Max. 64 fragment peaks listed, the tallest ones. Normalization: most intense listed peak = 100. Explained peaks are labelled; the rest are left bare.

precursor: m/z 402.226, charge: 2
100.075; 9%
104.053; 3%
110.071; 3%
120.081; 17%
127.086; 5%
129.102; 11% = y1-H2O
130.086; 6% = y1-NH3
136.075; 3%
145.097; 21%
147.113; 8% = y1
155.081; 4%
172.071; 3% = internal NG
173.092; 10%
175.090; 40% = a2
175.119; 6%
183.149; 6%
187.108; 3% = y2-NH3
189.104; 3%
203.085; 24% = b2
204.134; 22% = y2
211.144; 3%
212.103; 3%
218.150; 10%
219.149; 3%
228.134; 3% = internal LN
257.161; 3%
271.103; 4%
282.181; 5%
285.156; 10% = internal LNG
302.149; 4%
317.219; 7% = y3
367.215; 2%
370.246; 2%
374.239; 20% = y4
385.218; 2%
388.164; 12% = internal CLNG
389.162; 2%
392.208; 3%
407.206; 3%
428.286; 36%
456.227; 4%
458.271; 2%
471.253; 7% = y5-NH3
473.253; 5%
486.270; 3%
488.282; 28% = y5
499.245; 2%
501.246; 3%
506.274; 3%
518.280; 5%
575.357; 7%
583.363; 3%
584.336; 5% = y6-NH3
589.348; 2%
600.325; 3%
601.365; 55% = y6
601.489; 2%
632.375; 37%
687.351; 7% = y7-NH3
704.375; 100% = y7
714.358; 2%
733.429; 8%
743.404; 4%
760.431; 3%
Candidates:
1. VCLNGLGK (very high)
Molecular formula: C34H62N10O10S | Monoisotopic mass: 802.4371 Da | Cleavages seen: 7 of 7 | Precursor neutral mass: 802.437 Da | Stretches of unproven order: none
Probable co-eluting peptide: ATGFPIAK, charge 2, m/z 402.73; its peaks: 173.092 is b2 | 218.150 is y2 | 428.286 is y4 | 575.357 is y5 | 632.375 is y6 | 733.429 is y7

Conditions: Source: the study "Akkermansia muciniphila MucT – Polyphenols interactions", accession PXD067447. organism=Akkermansia muciniphila ATCC BAA-835. Experimental condition: strain: MucT (ATCC BAA-835); material: cells; medium: basal medium; treatment: vehicle control; time: 12 h. For digestion, trypsin was used. Setup: Orbitrap Exploris 480, HCD.